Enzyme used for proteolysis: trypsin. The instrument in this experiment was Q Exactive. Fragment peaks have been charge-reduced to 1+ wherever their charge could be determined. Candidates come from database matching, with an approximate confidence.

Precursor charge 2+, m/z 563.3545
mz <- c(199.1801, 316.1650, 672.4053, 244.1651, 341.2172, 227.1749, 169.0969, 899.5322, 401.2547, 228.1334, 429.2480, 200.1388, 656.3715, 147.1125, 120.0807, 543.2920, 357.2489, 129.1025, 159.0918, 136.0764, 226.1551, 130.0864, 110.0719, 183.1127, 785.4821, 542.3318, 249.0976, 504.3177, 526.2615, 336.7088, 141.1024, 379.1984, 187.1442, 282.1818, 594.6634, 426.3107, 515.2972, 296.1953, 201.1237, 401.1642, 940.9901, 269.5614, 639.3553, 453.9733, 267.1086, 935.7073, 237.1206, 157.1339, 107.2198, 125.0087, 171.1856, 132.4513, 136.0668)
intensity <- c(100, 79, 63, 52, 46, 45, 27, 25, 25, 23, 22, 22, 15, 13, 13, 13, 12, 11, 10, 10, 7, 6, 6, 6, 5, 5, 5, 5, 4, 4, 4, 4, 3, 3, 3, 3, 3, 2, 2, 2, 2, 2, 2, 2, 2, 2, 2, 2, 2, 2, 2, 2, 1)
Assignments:
147.1125 → y1 +K
244.1651 → y2 +P
357.2489 → y3 +L
504.3177 → y4 +F
672.4053 → y6 +PA
336.7088 → y6++
899.5322 → y8 +NL
227.1749 → b2 +LL
341.2172 → b3 +N
129.1025 → y1-H2O
130.0864 → y1-NH3
226.1551 → y2-H2O
199.1801 → a2
141.1024 → int(PA-CO)
169.0969 → int(PA)
200.1388 → int(LN-CO)
228.1334 → int(LN)
282.1818 → int(LPA)
316.1650 → int(PAF)
429.2480 → int(LPAF)
120.0807 → immonium F
Peptide matches:
  LLNLPAFLPK | confident, 99%
Formula: C56H92N12O12 | Bond coverage: 7 of 9 | Measured neutral mass: 1124.694 Da | Residues whose order the peaks leave open: P5-A6